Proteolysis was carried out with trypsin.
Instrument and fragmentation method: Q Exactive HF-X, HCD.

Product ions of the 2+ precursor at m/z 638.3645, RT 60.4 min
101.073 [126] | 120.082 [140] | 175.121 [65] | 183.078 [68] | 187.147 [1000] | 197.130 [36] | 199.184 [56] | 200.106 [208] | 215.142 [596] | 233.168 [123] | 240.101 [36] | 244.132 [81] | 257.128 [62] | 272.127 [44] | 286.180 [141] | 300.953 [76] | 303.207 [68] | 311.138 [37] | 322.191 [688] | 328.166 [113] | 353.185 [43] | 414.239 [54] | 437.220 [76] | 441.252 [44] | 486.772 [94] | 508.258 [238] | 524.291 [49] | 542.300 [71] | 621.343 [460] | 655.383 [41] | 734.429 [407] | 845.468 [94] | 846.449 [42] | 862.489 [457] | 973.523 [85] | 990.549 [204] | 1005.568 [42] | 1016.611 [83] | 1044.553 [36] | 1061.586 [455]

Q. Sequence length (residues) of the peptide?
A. The peptide has 11 residues.

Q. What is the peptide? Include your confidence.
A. TLAQQIIADFR
Certainty: confident

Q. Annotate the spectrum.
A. 175.121 (y1+), 322.191 (y2+), 437.220 (y3+), 508.258 (y4+), 621.343 (y5+), 734.429 (y6+), 862.489 (y7+), 990.549 (y8+), 1061.586 (y9+), 215.142 (b2+), 286.180 (b3+), 414.239 (b4+), 542.300 (b5+), 655.383 (b6+), 845.468 (y7-NH3+), 973.523 (y8-NH3+), 486.772 (y8-H2O++), 1044.553 (y9-NH3+), 197.130 (b2-H2O+), 524.291 (b5-H2O+), 187.147 (a2+), 200.106 (internal-AQ), 257.128 (internal-QQ), 328.166 (internal-AQQ), 441.252 (internal-LAQQ), 101.073 (immonium Q), 120.082 (immonium F)

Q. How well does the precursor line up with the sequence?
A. The deviation from the calculated m/z of 638.3564 is +12.7 ppm.

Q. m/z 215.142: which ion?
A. Peak at m/z 215.142, assigned b2+: the first 2 residues (TL), charge 1+.

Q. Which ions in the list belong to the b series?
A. b2, b3, b4, b5 and b6.